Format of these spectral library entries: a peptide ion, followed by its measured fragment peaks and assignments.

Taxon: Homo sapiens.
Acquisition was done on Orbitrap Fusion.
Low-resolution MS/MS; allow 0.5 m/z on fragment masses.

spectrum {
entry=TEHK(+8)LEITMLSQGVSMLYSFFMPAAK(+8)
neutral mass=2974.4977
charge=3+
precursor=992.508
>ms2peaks
169.06;71
216.10;87
217.15;88
226.16;181 (y2)
240.12;104
272.15;120
273.14;117
368.18;146 (b3)
369.25;88
382.24;117
385.23;79
386.23;95
394.30;1000 (y4)
395.27;213 (y4 isotope)
480.48;87
504.30;88 (b4)
525.40;254 (y5)
526.40;90 (y5 isotope)
537.37;78 (b9-H2O++)
546.29;75 (b9++)
547.01;100
617.39;108 (b5)
618.35;97
637.48;74 (b11-H2O++)
672.44;150 (y6)
673.48;112
730.53;85
739.07;224 (b13++)
740.13;88
746.50;134 (b6)
788.62;86 (b14++)
817.62;81
819.45;159 (y7)
823.51;129
831.66;78
832.65;119
859.49;177 (b7)
860.41;99 (b7 isotope)
906.52;255 (y8)
907.46;169 (y8 isotope)
960.51;119 (b8)
961.69;122
1069.56;378 (y9)
1070.59;292 (y9 isotope)
1071.58;105
1073.54;81 (b9-H2O)
1091.58;170 (b9)
1092.55;113 (b9 isotope)
1182.61;192 (y10)
1183.61;190
1204.65;153 (b10)
1205.65;117 (b10 isotope)
1303.66;119
1313.65;84 (y11)
1314.61;118
1315.65;73
1400.67;232 (y12)
1401.64;288
1402.63;147
1416.73;95
1487.77;153
1488.78;134
1556.69;92 (y14)
1557.69;91 (y14 isotope)
}
Reliability: high

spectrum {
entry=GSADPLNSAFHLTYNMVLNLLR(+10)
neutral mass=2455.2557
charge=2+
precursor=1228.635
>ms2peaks
183.10;128
185.08;305 (y1)
211.08;121
228.15;189
298.12;161 (y2)
325.22;198
331.07;129 (b4)
342.14;191
357.08;122
375.08;133
387.13;120
412.21;123
441.16;133
456.20;127
483.24;147
498.15;163
525.32;161 (y4)
527.26;154
530.20;122
541.20;147 (b6)
601.21;165
638.29;145 (y5 or b7-NH3)
639.14;152
653.23;134
656.41;130 (b13++)
700.37;122
712.18;130
726.37;132
742.32;123 (b8)
764.65;148
768.24;141
813.35;137 (b9)
958.73;172 (y16++)
982.47;123 (y8)
1041.87;135
1047.43;145
1054.81;244
1063.81;1000 (y18++)
1064.64;370
1091.53;201
1098.41;121
1121.83;180
1145.59;231 (y9)
1146.54;210 (y9 isotope)
1190.66;120
1210.66;199 (b12)
1211.64;285
1219.89;271 (p-H2O++)
1220.72;328
1246.62;730 (y10)
1247.60;421 (y10 isotope)
1248.63;140
1305.60;178
1311.49;128 (b13)
1359.69;389 (y11)
1360.66;301 (y11 isotope)
1496.72;501 (y12)
1497.76;426 (y12 isotope)
1498.62;128
1515.78;129
1516.91;120
1643.73;237 (y13)
1644.68;244 (y13 isotope)
1801.71;128 (b17-NH3)
}
Reliability: high

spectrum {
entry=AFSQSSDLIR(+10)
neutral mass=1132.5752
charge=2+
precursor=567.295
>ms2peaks
110.10;100
120.15;1000 (imm. F)
121.10;72
129.11;254
130.08;46
136.05;62
137.12;146
147.07;60
155.10;65
171.10;70
175.08;53
181.10;64
185.14;300 (y1)
187.17;59
191.11;765 (a2)
192.12;96
199.13;88
200.13;77
201.12;64
215.12;146
216.11;184
217.12;45
219.12;275 (b2)
235.12;54
243.13;51
251.16;46
252.17;79
298.19;111 (y2)
306.14;58 (b3)
359.17;62
405.85;94 (y7-H2O++)
411.33;277 (y3)
412.35;50 (y3 isotope)
426.08;66
426.87;49
441.23;64
449.46;62
458.22;50 (y8++)
526.35;109 (y4)
606.41;80
613.36;208 (y5)
614.33;70 (y5 isotope)
663.27;48
664.31;48
682.30;62 (y6-H2O)
699.52;79
700.37;703 (y6)
701.39;254 (y6 isotope)
791.38;146
792.35;68
810.41;76 (y7-H2O)
811.38;162 (y7-NH3)
812.38;67 (y7-NH3 isotope)
828.39;218 (y7)
829.37;83 (y7 isotope)
834.38;73
835.46;50
890.42;82
891.44;47
897.38;89 (y8-H2O)
898.37;73
914.47;64
915.46;846 (y8)
916.43;426 (y8 isotope)
}
Reliability: high

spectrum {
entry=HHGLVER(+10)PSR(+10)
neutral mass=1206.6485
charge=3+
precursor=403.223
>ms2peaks
110.21;1000 (imm. H)
111.04;167
120.09;149
122.04;97
129.05;113
136.04;316
137.09;85
138.05;63
143.07;181
167.06;90 (y1-H2O or b3++)
171.06;90
175.09;53
185.08;340 (y1)
193.09;173
195.08;261
202.13;151
232.14;150
247.07;92 (a2)
258.07;196
268.12;173 (y4++)
275.09;214 (b2)
290.12;106
306.11;61
308.10;119
314.06;83 (b3-H2O)
332.33;68
351.15;197 (y3-H2O)
357.64;328 (y9+++)
369.14;292 (y3)
382.14;94 (y6++)
385.67;63
391.54;365
392.22;61
445.05;59 (b4)
452.77;81
458.30;61 (y8-H2O++)
466.47;57
467.36;927 (y8++)
468.34;81
475.29;55
488.73;93
495.43;52
504.01;95
517.34;122 (y4-H2O)
518.23;71
525.71;86
526.97;176
535.70;518 (y9++)
536.40;324
537.33;57
565.35;67
601.44;64
619.07;78
628.26;61
646.30;243
710.51;72
745.38;166
746.35;56
767.29;132
858.43;82
870.49;76
904.36;61
915.47;113
916.40;58
}
Reliability: high